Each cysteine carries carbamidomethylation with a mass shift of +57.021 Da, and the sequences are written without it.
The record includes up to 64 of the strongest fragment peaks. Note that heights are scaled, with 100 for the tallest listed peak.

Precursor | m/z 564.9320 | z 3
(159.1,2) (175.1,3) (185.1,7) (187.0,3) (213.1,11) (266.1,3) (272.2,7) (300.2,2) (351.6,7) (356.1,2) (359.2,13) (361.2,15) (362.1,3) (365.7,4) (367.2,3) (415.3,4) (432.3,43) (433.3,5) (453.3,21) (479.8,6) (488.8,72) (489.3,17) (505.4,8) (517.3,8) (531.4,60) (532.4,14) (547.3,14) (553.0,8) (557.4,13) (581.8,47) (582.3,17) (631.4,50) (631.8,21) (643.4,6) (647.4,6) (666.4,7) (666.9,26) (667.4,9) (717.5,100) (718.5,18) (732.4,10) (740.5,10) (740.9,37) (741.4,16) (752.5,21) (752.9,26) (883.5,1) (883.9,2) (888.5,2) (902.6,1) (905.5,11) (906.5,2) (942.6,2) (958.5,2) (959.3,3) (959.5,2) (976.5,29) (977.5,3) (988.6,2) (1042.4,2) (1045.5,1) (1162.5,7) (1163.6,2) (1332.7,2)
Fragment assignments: [(175.1, "y1"), (361.2, "y2"), (432.3, "y3"), (531.4, "y4"), (266.1, "y4++"), (717.5, "y5"), (359.2, "y5++"), (902.6, "y7"), (740.9, "y13++"), (213.1, "b2"), (300.2, "b3"), (905.5, "b9"), (453.3, "b9++"), (976.5, "b10"), (488.8, "b10++"), (1162.5, "b11"), (581.8, "b11++"), (631.4, "b12++"), (1332.7, "b13"), (666.9, "b13++"), (479.8, "b10-H2O++"), (272.2, "a3"), (362.1, "y2 isotope"), (433.3, "y3 isotope"), (532.4, "y4 isotope"), (718.5, "y5 isotope"), (906.5, "b9 isotope"), (977.5, "b10 isotope"), (1163.6, "b11 isotope")]
Match: IVSDGN(+0.98)GM(+15.99)NAWVAWR, 90%; or IVSDGNGM(+15.99)N(+0.98)AWVAWR, 5%
The doubt is over which residue is modified.
PTMs: deamidation on N6 and oxidation on M8
Elemental formula: C74H109N21O23S
Monoisotopic mass: 1691.7726 Da
Share of listed intensity explained: 70%
Bonds covered: 9 of 14
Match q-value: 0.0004
Source protein: Lysozyme C (LYZ, P00698)
Position in protein: 116-130
Protein's organism: Gallus gallus
Neutral mass: 1691.774 Da
Order not shown by the fragments: I1-V2, D4-M8

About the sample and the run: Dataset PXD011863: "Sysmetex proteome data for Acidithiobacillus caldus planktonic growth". Taxon: Acidithiobacillus caldus. Protease: trypsin. Mass spectrometer: LTQ Orbitrap Elite. Fragment m/z values are accurate only to about 0.5.